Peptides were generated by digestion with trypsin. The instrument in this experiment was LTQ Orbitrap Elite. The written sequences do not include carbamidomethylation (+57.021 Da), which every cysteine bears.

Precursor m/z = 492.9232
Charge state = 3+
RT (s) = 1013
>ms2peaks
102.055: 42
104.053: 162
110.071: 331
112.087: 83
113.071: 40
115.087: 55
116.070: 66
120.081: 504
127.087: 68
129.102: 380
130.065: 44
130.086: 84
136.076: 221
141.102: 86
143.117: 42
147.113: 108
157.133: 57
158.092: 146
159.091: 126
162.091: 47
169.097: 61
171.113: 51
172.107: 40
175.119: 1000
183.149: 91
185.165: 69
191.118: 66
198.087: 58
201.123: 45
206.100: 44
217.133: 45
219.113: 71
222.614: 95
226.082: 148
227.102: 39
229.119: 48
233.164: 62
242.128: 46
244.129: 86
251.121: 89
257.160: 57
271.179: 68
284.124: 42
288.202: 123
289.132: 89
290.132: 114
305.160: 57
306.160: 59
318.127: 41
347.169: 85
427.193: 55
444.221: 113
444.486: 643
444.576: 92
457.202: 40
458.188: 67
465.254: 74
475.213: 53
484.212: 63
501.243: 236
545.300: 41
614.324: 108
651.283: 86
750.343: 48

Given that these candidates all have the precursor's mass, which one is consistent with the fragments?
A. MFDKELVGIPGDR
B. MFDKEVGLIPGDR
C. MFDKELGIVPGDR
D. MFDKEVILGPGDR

(D)

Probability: 99%
Peaks accounted for:
175.119,y1+
120.081,immonium F
501.243,y5+
104.053,immonium M
158.092,y1-NH3+
444.221,y4+
614.324,y6+
222.614,y4++
251.121,y5++
651.283,b5+
347.169,y3+
112.087,immonium R-NH3
484.212,y5-NH3+
427.193,y4-NH3+
750.343,b6+
102.055,immonium E